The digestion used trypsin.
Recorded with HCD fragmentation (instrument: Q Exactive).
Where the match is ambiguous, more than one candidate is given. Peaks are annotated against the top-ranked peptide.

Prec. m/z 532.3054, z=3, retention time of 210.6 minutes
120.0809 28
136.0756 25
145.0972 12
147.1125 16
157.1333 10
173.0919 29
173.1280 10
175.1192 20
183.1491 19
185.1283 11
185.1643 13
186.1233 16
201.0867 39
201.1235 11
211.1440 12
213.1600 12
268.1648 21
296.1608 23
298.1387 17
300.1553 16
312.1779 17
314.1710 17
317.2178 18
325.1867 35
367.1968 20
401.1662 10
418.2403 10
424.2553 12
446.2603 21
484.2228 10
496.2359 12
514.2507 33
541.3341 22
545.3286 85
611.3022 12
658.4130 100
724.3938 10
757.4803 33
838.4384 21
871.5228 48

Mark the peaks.
147.1125,y1
317.2178,y3
446.2603,y4
545.3286,y5
658.4130,y6
757.4803,y7
871.5228,y8
541.3341,y10++
201.0867,b2
314.1710,b3
514.2507,b5
611.3022,b6
724.3938,b7
296.1608,b3-H2O
367.1968,b4-H2O
496.2359,b5-H2O
173.0919,a2
157.1333,int(AI-CO)
183.1491,int(PL-CO)
185.1283,int(AI)
185.1643,int(VI-CO)
211.1440,int(PL)
213.1600,int(VI)
298.1387,int(AEP)
300.1553,int(VEA)
325.1867,int(PLN)
424.2553,int(PLNV)

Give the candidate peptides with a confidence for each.
EAIAEPLNVIVEAVK - 0.99

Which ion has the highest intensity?
The annotation at m/z 658.4130 is y6, which stands for the last 6 residues (IVEAVK), charge 1+.

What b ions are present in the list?
b2, b3, b5, b6 and b7.